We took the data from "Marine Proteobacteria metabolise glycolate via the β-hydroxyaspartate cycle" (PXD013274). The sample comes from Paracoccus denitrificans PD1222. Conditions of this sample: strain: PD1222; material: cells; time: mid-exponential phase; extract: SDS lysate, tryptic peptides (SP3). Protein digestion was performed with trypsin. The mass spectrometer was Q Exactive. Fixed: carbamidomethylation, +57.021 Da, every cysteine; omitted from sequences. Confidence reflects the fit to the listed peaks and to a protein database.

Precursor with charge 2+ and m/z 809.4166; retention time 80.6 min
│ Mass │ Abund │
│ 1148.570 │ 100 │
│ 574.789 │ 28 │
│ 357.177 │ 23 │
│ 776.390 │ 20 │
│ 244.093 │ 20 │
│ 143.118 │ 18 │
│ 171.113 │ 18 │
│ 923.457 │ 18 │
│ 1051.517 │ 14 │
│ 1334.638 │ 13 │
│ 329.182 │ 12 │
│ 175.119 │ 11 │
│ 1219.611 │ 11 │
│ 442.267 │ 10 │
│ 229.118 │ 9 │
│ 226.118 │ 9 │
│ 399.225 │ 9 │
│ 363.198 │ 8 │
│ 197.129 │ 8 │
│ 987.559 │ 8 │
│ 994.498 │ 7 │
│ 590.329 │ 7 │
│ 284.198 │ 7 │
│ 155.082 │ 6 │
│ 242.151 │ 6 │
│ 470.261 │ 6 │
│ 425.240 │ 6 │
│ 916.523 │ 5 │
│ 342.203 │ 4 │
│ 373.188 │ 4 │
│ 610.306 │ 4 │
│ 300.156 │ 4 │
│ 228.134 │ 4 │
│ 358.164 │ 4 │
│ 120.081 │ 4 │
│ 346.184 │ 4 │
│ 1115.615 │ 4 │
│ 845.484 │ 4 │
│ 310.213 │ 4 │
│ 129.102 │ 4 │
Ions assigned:
120.081,imm F
143.118,a2
155.082,PG internal
171.113,b2
175.119,y1
226.118,APG internal
228.134,NI internal
229.118,LD internal
244.093,EN internal
284.198,b3
300.156,LDA internal
342.203,LLD internal
357.177,ENI internal
363.198,y3
373.188,PGAF internal
399.225,b4
442.267,a5
470.261,b5
574.789,y11^2+
590.329,y5
610.306,y12^2+
776.390,y7
923.457,y8
994.498,y9
1051.517,y10
1148.570,y11
1219.611,y12
1334.638,y13
First choice: GLLDAPGAFGENISTR
How sure: firm
Formula: C70H112N20O24 | Monoisotopic mass: 1616.8158 Da | Precursor error: +1.7 ppm | Share of listed intensity explained: 86% | Source protein: MOSC domain containing protein (Pden_4456, A1BAH6) | Taxon: Paracoccus denitrificans | Stretches of unproven order: G1-L2, G10-E11, N12-I13, S14-T15